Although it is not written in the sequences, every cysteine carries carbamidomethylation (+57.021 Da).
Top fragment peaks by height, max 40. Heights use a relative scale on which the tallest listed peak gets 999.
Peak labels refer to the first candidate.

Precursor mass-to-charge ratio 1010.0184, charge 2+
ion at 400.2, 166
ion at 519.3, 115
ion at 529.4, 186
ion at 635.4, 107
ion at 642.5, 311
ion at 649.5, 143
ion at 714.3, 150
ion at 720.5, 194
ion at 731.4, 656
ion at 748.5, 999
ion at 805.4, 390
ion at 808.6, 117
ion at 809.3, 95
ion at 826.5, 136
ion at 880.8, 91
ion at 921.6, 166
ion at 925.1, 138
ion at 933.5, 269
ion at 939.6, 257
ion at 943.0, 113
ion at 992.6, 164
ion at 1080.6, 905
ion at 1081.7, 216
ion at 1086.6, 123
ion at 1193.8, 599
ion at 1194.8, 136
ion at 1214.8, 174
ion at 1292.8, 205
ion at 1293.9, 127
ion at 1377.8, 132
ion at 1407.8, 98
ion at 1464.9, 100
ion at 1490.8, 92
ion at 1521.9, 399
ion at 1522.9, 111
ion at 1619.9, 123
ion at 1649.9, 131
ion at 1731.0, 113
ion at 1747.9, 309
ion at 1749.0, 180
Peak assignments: 400.2 = y3 | 529.4 = y4 | 642.5 = y5 | 805.4 = y6 | 933.5 = y7 | 1080.6 = y8 | 1193.8 = y9 | 1292.8 = y10 | 1407.8 = y11 | 1464.9 = y12 | 1521.9 = y13 | 1649.9 = y14 | 925.1 = y16++ | 826.5 = b9 | 939.6 = b10 | 1086.6 = b11 | 1214.8 = b12 | 1377.8 = b13 | 1490.8 = b14 | 1619.9 = b15 | 1747.9 = b16 | 921.6 = b10-H2O | 1731.0 = b16-NH3 | 1081.7 = y8 isotope | 1194.8 = y9 isotope | 1293.9 = y10 isotope | 1522.9 = y13 isotope | 1749.0 = b16 isotope
ID: GIAQQGGDVIFQYLEQPR
Est. probability: 0.99
Modifications: none
Precursor error: +0.1 ppm
Explained intensity: 68%
Backbone bonds with an ion: 14 of 17
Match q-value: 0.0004
Protein: Uncharacterized protein YkzS (ykzS, C0H405)
Residues: 46-63

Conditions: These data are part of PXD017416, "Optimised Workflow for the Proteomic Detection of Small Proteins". Species of origin: Bacillus subtilis subsp. subtilis str. 168. Recorded for this sample: strain: 168 trp+; material: cells (intracellular proteins); extract: Arg-C digest; method: LTQ Orbitrap Elite, CID. Precursors were fragmented using CID. Fragments were measured at unit resolution, so match them within 0.5 m/z.